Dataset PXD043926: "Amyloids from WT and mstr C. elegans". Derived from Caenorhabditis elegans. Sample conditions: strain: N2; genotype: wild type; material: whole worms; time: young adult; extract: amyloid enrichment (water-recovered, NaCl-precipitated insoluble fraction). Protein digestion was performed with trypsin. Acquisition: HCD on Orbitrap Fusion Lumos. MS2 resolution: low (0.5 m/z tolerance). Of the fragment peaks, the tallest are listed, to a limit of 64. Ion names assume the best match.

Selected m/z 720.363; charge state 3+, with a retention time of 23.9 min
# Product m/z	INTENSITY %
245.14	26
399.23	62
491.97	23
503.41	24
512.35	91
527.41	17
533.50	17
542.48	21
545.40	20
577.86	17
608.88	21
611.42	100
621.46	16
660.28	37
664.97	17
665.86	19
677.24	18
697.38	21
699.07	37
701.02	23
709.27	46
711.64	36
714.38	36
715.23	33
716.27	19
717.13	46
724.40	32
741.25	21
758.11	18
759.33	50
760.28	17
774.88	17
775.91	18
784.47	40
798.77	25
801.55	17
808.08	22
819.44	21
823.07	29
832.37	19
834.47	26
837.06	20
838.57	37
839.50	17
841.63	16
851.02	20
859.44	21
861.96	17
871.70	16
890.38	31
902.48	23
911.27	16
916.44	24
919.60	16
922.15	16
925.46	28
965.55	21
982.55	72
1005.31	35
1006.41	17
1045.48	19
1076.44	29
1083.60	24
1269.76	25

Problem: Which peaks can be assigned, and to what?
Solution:
ion	m/z
y3	399.23
y4	512.35
y5	611.42
y6	724.40
y7	838.57
y8	925.46
y9	982.55
y9^2	491.97
y10	1083.60
y10^2	542.48
y11^2	577.86
y12	1269.76
y13^2	701.02
y15^2	808.08
b5	545.40
b6	660.28
b7	759.33
b8	890.38
b9	1005.31
b9^2	503.41
b10	1076.44
b15^2	774.88
b12-H2O^2	608.88
b14-H2O^2	709.27
y18^2 or y9-NH3	965.55
p-H2O^3	714.38
b7+i	760.28
y7+i	839.50
b9+i	1006.41

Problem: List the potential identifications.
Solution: KTESVDVMDATGSNIVLSHR
Match confidence: 99%

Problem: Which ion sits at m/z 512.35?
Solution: The ion y4 accounts for m/z 512.35: the last 4 residues (LSHR), charge 1+.

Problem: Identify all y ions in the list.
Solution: y3, y4, y5, y6, y7, y8, y9, y10, y11, y12, y13 and y15.